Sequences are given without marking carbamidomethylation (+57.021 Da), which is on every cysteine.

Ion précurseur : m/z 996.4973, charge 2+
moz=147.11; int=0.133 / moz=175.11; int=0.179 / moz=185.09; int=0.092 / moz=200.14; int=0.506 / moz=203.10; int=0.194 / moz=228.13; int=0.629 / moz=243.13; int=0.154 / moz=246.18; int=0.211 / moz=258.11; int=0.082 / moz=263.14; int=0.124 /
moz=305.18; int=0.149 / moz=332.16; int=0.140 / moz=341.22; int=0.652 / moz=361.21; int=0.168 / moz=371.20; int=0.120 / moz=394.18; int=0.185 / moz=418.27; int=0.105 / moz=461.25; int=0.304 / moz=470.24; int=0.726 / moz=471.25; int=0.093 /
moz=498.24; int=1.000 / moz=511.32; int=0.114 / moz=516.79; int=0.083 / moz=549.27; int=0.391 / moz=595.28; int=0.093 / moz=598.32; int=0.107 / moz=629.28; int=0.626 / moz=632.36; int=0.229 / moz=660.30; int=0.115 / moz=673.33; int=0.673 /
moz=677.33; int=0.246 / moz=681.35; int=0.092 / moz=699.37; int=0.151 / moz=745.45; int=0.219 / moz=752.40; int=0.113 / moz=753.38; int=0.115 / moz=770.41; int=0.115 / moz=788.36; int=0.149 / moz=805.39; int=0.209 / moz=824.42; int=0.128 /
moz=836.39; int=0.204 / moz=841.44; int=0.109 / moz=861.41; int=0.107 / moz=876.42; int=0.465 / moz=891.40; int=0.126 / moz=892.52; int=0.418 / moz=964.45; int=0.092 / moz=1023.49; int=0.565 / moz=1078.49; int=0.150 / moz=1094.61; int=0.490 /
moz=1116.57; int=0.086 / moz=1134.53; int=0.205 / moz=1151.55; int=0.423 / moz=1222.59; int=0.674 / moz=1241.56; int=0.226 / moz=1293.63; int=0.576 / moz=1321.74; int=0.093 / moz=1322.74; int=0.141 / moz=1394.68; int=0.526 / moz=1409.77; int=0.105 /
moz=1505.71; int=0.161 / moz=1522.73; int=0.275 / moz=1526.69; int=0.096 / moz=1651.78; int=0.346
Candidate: NLLEQTAAQFAQQGMDVK (prob. 99%)
Molecular formula: C85H138N24O29S
Matched intensity: 54%
Backbone bonds with an ion: 15 of 17
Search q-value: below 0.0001
Neutral mass: 1990.980 Da
Stretches of unproven order: N1-L2, G14-M15
What each peak is:
- y1, 147.11
- a2, 200.14
- b2, 228.13
- internal LE, 243.13
- y2, 246.18
- internal EQ, 258.11
- b3, 341.22
- y3, 361.21
- y5, 549.27
- b5, 598.32
- y6-NH3, 660.30
- y6, 677.33
- b6-H2O, 681.35
- b6, 699.37
- b7-H2O, 752.40
- b7-NH3, 753.38
- b7, 770.41
- y7-NH3, 788.36
- y7, 805.39
- b8-NH3, 824.42
- b8, 841.44
- y8, 876.42
- y9, 1023.49
- b10, 1116.57
- y10-NH3, 1134.53
- y10, 1151.55
- y11, 1222.59
- y12, 1293.63
- y13, 1394.68
- y14-NH3, 1505.71
- y14, 1522.73
- y15, 1651.78

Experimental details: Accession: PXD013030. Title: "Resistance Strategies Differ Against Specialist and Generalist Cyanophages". Digestion was done with trypsin. The instrument in this experiment was Q Exactive; ions were fragmented by HCD.